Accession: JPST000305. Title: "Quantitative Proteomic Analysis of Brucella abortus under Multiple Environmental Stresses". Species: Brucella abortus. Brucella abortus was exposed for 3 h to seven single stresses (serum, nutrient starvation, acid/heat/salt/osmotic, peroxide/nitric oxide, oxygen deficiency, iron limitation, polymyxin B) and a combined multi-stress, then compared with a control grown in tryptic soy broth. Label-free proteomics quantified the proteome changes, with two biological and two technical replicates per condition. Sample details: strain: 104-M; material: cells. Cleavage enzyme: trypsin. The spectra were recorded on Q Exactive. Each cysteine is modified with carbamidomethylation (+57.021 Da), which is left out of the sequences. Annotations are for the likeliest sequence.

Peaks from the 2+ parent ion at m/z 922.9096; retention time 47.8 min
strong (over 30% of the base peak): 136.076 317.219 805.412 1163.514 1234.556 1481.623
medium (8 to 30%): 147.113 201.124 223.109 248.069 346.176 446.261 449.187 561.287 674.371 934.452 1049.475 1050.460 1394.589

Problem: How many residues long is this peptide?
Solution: Residue count: 16.

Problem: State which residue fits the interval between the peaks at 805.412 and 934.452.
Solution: gap=129.040; residue=glutamate (E); residue mass=129.043

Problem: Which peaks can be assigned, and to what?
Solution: imm. Y (136.076), y10 (1163.514), y11 (1234.556), y13 (1481.623), y3 (317.219), y7 (805.412), y8 (934.452), y5 (561.287), y12 (1394.589), y4 (446.261), y9 (1049.475), y6 (674.371), b2 (201.124), b3-H2O (346.176), y1 (147.113), int(SC) (248.069)

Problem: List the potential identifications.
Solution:
#1 LSYSCANDEMIDEGIK [99%]

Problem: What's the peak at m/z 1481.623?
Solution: At m/z 1481.623 the ion is y13, which denotes the last 13 residues (SCANDEMIDEGIK), charge 1+.